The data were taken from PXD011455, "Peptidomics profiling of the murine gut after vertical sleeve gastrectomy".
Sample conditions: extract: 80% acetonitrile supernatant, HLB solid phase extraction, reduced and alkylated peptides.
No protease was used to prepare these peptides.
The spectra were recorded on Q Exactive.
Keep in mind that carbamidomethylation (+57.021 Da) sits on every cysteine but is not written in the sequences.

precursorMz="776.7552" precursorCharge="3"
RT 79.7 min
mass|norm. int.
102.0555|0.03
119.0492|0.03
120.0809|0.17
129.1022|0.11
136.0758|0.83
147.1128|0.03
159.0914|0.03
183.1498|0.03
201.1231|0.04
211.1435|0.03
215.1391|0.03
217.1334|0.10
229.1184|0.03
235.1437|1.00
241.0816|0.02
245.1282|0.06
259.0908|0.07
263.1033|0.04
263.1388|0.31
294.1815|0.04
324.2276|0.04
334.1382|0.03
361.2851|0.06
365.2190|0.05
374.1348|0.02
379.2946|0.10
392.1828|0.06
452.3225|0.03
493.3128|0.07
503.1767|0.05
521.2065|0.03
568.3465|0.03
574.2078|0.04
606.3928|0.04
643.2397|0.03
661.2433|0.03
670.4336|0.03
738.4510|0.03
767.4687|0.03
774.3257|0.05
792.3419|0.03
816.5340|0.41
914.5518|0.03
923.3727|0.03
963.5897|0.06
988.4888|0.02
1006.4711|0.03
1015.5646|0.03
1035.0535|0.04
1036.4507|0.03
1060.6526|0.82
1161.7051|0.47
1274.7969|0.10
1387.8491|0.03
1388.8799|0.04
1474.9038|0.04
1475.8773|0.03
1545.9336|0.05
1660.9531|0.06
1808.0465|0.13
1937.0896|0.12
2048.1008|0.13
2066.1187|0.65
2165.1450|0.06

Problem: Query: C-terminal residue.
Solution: Residue: lysine (K).

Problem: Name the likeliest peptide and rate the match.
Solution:
#1 YVEEFDASLLTPFPLLKAFK, 99%

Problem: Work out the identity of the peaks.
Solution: Imm-E (102.06), Imm-F (120.08), y1-H2O (129.10), Imm-Y (136.08), y1 (147.11), internal-PL-CO (183.15), internal-SL (201.12), internal-PL (211.14), internal-LT (215.14), internal-VE (229.12), a2 (235.14), internal-EE-H2O (241.08), b2-H2O (245.13), internal-EE (259.09), internal-FD (263.10), b2 (263.14), y2 (294.18), internal-PLL (324.23), internal-FDA (334.14), y3 (365.22), b3 (392.18), internal-PLLK (452.32), y4 (493.31), internal-PFPLL (568.35), y5 (606.39), y7 (816.53), b8-H2O (923.37), y8 (963.59), b9-H2O (1036.45), y9 (1060.65), y10 (1161.71), y11 (1274.80), y13 (1474.90), y14 (1545.93), y15 (1660.95), y16 (1808.05), y17 (1937.09), y18-H2O (2048.10), y18 (2066.12), b19-NH3 (2165.15)

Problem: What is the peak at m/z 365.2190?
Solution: The ion observed at m/z 365.2190 is y3. It represents the last 3 residues (AFK), charge 1+.

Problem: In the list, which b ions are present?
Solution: b2 and b3.

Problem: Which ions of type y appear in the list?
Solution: y1, y2, y3, y4, y5, y7, y8, y9, y10, y11, y13, y14, y15, y16, y17 and y18.

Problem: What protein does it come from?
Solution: Glutathione S-transferase A1 (Gsta1, P13745), residues 166 to 185 (not unique: other genes encoding it, 2).